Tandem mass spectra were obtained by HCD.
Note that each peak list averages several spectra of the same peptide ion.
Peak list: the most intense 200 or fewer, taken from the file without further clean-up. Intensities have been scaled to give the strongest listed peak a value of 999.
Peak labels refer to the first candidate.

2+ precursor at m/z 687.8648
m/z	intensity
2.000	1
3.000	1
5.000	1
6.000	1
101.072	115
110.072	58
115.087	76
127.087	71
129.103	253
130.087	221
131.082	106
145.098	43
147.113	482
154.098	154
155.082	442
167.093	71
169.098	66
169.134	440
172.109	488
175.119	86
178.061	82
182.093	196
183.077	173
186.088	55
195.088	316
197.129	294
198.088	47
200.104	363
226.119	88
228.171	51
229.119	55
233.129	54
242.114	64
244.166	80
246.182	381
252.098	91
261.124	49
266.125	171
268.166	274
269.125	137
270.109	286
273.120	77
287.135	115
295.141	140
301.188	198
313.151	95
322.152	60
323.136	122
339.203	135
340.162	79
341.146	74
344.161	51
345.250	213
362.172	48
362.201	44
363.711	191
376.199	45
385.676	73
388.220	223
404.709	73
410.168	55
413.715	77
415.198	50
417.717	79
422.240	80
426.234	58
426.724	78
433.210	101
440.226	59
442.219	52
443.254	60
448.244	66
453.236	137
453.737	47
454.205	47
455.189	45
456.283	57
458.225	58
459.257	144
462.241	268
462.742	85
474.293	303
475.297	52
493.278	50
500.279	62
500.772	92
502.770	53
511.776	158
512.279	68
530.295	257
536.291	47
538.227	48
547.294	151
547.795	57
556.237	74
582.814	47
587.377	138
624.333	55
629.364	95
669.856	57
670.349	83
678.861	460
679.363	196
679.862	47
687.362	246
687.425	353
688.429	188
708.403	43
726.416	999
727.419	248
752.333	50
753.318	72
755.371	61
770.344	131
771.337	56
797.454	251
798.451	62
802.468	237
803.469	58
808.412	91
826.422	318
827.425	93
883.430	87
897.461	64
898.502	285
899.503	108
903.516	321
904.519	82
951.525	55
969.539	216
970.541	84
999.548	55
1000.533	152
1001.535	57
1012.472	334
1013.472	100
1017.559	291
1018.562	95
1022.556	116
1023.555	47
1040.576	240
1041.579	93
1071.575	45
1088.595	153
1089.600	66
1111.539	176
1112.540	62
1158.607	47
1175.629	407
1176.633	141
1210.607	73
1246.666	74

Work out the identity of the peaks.
147.11 (y1); 246.18 (y2); 345.25 (y3); 474.29 (y4); 587.38 (y5); 802.47 (y7); 903.52 (y8); 1017.56 (y9); 1088.60 (y10); 1175.63 (y11); 1246.67 (y12); 200.10 (b2); 287.14 (b3); 129.10 (y1-H2O); 130.09 (y1-NH3); 228.17 (y2-H2O); 456.28 (y4-H2O); 443.25 (y8-H2O 2+); 999.55 (y9-H2O); 1000.53 (y9-NH3); 500.28 (y9-H2O 2+); 500.77 (y9-NH3 2+); 1071.58 (y10-NH3); 536.29 (y10-NH3 2+); 1158.61 (y11-NH3); 182.09 (b2-H2O); 183.08 (b2-NH3); 269.13 (b3-H2O); 270.11 (b3-NH3); 340.16 (b4-H2O); 341.15 (b4-NH3); 454.21 (b5-H2O); 455.19 (b5-NH3); 556.24 (b6-NH3); 770.34 (b8-H2O); 883.43 (b9-H2O); 1012.47 (b10-H2O); 1111.54 (b11-H2O); 1210.61 (b12-H2O); 101.07 (a1); 172.11 (a2); 678.86 (precursor-H2O 2+); 186.09 (internal AN); 229.12 (internal EV); 273.12 (internal SAN); 344.16 (internal ASAN); 458.23 (internal NTIE); 475.30 (y4 13C); 679.36 (precursor-H2O 2+ 13C); 679.86 (precursor-H2O 2+ 13C2); 771.34 (b8-H2O 13C); 803.47 (y7 13C); 904.52 (y8 13C); 1001.54 (y9-NH3 13C); 1013.47 (b10-H2O 13C); 1018.56 (y9 13C); 1089.60 (y10 13C); 1112.54 (b11-H2O 13C); 1176.63 (y11 13C)

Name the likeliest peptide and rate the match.
QASANTNTIEVVK
Chance of being right: 99%

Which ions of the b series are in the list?
b2 and b3.

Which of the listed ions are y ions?
y1, y2, y3, y4, y5, y7, y8, y9, y10, y11 and y12.

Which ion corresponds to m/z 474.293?
The annotation at m/z 474.293 is y4, which stands for the last 4 residues (EVVK), charge 1+.